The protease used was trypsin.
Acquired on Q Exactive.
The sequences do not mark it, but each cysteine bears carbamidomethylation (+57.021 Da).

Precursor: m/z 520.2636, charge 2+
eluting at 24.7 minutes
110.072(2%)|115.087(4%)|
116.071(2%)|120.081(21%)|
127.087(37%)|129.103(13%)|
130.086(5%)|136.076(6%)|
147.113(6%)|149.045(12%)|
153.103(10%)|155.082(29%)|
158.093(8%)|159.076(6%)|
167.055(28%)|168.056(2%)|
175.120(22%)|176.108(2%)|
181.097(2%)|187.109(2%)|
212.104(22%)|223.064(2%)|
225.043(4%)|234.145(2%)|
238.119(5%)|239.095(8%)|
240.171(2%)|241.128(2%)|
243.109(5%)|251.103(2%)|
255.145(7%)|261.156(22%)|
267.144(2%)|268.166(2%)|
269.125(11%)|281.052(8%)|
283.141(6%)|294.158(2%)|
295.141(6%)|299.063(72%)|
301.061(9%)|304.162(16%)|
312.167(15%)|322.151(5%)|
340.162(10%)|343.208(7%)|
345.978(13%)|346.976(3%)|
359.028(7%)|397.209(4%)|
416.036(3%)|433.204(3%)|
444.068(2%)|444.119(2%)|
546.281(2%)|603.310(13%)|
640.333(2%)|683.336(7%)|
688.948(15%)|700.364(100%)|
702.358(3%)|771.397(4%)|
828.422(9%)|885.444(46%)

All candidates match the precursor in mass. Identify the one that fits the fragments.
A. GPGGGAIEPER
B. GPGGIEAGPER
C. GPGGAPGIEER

Option C. The matched b and y ions number 8 for A, 8 for B and 12 for C.

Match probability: 0.99
Assignments: 175.120 [y1], 304.162 [y2], 433.204 [y3], 603.310 [y5], 700.364 [y6], 771.397 [y7], 828.422 [y8], 885.444 [y9], 155.082 [b2], 212.104 [b3], 269.125 [b4], 340.162 [b5], 158.093 [y1-NH3], 683.336 [y6-NH3], 322.151 [b5-H2O], 127.087 [a2], 241.128 [a4], 312.167 [a5], 268.166 [internal PGI], 283.141 [internal PGGA], 397.209 [internal PGIE]